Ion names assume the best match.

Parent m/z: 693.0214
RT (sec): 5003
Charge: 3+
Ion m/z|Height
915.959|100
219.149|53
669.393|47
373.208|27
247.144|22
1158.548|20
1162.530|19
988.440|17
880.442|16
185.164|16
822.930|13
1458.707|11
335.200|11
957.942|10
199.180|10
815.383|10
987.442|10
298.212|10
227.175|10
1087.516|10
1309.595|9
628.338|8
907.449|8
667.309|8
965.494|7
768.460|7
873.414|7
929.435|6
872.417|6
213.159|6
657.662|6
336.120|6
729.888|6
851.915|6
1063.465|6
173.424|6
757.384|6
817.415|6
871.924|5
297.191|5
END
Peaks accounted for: 373.208 = y3; 669.393 = y6; 335.200 = y6 2+; 768.460 = y7; 729.888 = y13 2+; 822.930 = y14 2+; 880.442 = y15 2+; 915.959 = y16 2+; 965.494 = y17 2+; 247.144 = b2; 1162.530 = b10; 1309.595 = b11; 871.924 = y15-NH3 2+; 907.449 = y16-NH3 2+; 219.149 = a2; 297.191 = internal-PAK
Interpretation: FVADWSRENGFVPAKPEK
Reliability: secure, 99%
Competing matches: nothing close
PTMs: none
Formula: C96H141N25O27
Mass error: -0.2 ppm
Intensity explained: 62%
Bonds covered: 9 of 17
Precursor neutral mass: 2076.042 Da
Apparently also in the isolation window: LLAVDDEPDIQR, charge 2, m/z 692.36; its peaks: 227.175 = b2; 298.212 = b3; 628.338 = y5; 757.384 = y6; 987.442 = y8

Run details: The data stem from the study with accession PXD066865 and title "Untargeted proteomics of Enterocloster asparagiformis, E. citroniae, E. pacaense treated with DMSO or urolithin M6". Recorded for this sample: material: cell lysate; treatment: vehicle (DMSO); time: 4 h. Proteins were digested with trypsin. Instrument: Orbitrap Fusion.